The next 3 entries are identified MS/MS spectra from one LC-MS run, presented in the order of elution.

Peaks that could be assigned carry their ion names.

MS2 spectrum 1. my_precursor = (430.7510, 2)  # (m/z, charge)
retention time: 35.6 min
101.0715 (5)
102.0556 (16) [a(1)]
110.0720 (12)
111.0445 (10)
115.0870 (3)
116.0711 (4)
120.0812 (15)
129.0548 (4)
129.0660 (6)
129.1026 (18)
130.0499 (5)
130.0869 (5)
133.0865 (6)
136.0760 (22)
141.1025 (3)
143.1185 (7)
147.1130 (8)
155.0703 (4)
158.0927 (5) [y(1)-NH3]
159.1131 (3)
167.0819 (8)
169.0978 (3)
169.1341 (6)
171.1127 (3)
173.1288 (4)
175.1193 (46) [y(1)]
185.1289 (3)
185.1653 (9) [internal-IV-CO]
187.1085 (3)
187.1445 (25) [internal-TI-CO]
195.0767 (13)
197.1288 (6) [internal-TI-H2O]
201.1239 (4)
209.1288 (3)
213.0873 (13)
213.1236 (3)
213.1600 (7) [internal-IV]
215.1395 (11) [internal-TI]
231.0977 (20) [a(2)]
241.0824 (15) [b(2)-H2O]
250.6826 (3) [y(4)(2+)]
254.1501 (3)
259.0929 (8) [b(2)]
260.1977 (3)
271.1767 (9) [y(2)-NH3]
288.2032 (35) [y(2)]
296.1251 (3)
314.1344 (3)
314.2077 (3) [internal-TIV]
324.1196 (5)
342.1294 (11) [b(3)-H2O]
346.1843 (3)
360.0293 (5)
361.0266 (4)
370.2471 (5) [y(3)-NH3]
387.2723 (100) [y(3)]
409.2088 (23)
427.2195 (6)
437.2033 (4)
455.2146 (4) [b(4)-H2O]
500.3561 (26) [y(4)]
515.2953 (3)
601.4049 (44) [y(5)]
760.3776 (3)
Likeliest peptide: EETIVIR as its M+1 isotope
Certainty: firm, 99%
Explained intensity: 60%
Observed mass: 859.487 Da (M+1 peak)

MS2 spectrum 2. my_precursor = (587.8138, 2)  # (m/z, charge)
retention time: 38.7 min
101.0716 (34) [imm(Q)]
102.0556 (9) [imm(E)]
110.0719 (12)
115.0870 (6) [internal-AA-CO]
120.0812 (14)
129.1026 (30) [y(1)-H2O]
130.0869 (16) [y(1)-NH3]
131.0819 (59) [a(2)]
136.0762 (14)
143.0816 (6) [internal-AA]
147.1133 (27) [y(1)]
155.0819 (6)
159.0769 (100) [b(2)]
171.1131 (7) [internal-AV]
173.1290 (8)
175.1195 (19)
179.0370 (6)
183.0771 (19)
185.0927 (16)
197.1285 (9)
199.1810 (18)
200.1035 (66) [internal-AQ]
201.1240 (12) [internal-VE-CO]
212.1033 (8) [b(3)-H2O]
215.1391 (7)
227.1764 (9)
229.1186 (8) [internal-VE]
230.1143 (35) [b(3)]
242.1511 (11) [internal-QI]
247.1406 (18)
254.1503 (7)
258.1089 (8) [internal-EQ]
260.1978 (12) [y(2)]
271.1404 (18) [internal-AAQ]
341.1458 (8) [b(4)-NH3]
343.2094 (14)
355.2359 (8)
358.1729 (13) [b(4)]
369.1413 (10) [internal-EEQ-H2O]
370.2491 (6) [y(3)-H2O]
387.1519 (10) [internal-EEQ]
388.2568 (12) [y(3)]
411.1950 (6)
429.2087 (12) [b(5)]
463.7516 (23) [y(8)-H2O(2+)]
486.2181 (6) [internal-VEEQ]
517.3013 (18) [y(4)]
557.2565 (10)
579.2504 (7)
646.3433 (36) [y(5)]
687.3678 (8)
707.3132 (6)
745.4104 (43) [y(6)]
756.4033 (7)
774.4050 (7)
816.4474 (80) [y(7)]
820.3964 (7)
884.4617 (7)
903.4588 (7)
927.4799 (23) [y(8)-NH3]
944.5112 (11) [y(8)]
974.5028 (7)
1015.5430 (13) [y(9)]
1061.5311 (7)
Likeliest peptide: SAAQAVEEQIK as its M+1 isotope
Certainty: firm, 99%
Explained intensity: 73%
Observed mass: 1173.613 Da (M+1 peak)

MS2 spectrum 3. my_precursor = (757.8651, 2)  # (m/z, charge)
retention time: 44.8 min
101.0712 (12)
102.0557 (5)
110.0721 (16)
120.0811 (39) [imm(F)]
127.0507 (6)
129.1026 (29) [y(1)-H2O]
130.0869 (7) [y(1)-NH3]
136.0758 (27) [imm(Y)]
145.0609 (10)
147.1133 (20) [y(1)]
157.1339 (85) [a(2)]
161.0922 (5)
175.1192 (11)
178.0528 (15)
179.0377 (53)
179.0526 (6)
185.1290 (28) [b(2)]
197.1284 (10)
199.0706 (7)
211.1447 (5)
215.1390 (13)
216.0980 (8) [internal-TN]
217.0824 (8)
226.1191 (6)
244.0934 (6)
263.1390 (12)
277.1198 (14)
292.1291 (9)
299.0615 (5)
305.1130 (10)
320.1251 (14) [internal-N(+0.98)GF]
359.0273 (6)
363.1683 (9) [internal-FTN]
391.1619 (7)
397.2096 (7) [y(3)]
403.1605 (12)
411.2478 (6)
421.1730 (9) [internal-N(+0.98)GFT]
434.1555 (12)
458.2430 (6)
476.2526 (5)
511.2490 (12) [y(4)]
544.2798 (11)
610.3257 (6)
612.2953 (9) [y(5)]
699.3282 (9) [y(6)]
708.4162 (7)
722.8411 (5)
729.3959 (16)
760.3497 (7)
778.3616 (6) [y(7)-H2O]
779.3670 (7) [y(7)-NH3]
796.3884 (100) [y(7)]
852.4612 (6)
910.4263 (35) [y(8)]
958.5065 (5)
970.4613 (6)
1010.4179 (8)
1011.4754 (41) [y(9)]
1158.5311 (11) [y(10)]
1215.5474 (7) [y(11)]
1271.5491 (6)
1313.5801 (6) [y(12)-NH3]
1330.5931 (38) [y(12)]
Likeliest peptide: ALN(+0.98)GFTNPSTNSYK
Certainty: firm, 99%
Explained intensity: 60%
Observed mass: 1513.716 Da

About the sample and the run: Protein cleavage by trypsin. Tandem mass spectra were obtained on Q Exactive by means of HCD fragmentation.